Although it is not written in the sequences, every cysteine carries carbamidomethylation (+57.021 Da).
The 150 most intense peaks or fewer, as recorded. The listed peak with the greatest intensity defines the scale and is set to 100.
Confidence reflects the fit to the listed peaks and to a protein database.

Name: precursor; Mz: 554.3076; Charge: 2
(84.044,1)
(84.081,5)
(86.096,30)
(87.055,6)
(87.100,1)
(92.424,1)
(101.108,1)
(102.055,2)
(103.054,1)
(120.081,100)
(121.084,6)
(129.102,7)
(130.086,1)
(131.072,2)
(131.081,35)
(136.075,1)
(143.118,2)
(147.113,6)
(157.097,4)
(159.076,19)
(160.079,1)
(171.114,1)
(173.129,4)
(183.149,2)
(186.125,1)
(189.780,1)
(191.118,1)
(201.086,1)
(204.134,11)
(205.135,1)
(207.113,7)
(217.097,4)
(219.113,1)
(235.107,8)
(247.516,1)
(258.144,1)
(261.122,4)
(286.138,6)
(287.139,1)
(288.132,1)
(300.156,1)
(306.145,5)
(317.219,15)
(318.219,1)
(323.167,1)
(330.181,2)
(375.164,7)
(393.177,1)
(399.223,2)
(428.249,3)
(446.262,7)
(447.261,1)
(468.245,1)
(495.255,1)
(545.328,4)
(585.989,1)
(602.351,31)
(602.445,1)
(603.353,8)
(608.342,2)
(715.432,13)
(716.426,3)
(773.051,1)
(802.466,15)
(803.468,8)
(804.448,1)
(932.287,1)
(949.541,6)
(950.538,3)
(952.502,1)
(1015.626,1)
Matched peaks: 147.113 (y1) | 204.134 (y2) | 317.219 (y3) | 446.262 (y4) | 545.328 (y5) | 602.351 (y6) | 715.432 (y7) | 802.466 (y8) | 949.541 (y9) | 159.076 (b2) | 306.145 (b3) | 393.177 (b4) | 129.102 (y1-H2O) | 130.086 (y1-NH3) | 186.125 (y2-H2O) | 428.249 (y4-H2O) | 288.132 (b3-H2O) | 375.164 (b4-H2O) | 131.081 (a2) | 143.118 (int. IG-CO) | 157.097 (int. GV) | 171.114 (int. IG) | 191.118 (int. AF-CO) | 207.113 (int. FS-CO) | 217.097 (int. FS-H2O) | 219.113 (int. AF) | 235.107 (int. FS) | 258.144 (int. SIG) | 286.138 (int. GVE) | 300.156 (int. ELG) | 399.223 (int. IGVE) | 84.044 (imm E-H2O) | 84.081 (imm K-NH3) | 86.096 (imm L/I) | 101.108 (imm K) | 102.055 (imm E) | 120.081 (imm F) | 87.100 (imm L/I iso1) | 121.084 (imm F iso1) | 160.079 (b2 iso1) | 205.135 (y2 iso1) | 287.139 (int. GVE iso1) | 318.219 (y3 iso1) | 447.261 (y4 iso1) | 603.353 (y6 iso1) | 803.468 (y8 iso1) | 950.538 (y9 iso1)
Possible peptides:
#1 SAFSIGVELGK, very high
Mass error: +3.1 ppm; Intensity explained: 91%; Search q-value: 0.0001; Measured neutral mass: 1106.601 Da; Order not shown by the fragments: S1-A2

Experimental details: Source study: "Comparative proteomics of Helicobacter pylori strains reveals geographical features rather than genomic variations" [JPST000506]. The digest was prepared with trypsin.